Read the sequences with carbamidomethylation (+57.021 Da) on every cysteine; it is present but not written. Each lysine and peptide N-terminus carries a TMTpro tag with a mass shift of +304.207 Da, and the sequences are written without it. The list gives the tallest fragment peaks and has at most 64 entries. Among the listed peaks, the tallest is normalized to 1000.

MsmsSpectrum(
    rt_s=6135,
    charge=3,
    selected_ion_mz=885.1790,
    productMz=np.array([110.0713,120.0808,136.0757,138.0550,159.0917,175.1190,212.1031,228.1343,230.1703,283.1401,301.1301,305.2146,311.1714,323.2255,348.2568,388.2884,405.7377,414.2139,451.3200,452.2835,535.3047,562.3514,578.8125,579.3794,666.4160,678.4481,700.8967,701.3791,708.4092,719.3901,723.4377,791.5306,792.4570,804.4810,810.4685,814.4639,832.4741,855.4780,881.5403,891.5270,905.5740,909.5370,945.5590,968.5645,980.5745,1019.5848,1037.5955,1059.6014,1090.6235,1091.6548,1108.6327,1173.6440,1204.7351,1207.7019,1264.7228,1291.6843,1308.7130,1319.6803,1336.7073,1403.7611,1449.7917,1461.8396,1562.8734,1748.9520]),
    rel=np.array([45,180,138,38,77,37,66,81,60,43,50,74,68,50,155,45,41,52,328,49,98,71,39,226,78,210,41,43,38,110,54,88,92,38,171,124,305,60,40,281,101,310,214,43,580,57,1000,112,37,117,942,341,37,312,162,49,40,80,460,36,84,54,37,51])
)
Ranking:
#1 TEPSILNNYLIWNLVQK	almost certain, 99%
PTMs: only the fixed ones; Chemical formula: C111[13C]14H199N25[15N]4O33; Calculated monoisotopic mass: 2652.5136 Da; Error: +0.6 ppm
Fragment matches: 1336.7073 b9 | 1173.6440 b8 | 451.3200 y1 | 832.4741 b5 | 579.3794 y2 | 945.5590 b6 | 678.4481 y3 | 136.0757 Y immonium | 814.4639 b5-H2O | 1091.6548 y6 | 1059.6014 b7 | 719.3901 b4 | 905.5740 y5 | 535.3047 b2 | 791.5306 y4 | 1449.7917 b10 | 1319.6803 b9-NH3 | 159.0917 W immonium | 305.2146 cleaved tag | 562.3514 y2-NH3 | 414.2139 internal-IWN | 1748.9520 b12 | 701.3791 b4-H2O | 1308.7130 a9 | 804.4810 a5 | 1204.7351 y7 | 1562.8734 b11

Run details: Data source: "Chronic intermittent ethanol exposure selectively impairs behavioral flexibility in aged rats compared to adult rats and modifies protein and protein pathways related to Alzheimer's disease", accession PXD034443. The sample is from Rattus norvegicus. The sample: material: hippocampus; time: aged (70 weeks old at start); tmt mix: ethanol gavage and water gavage rats; fraction: 20. Peptides were produced with trypsin as the protease. Mass spectrometer used: Q Exactive HF.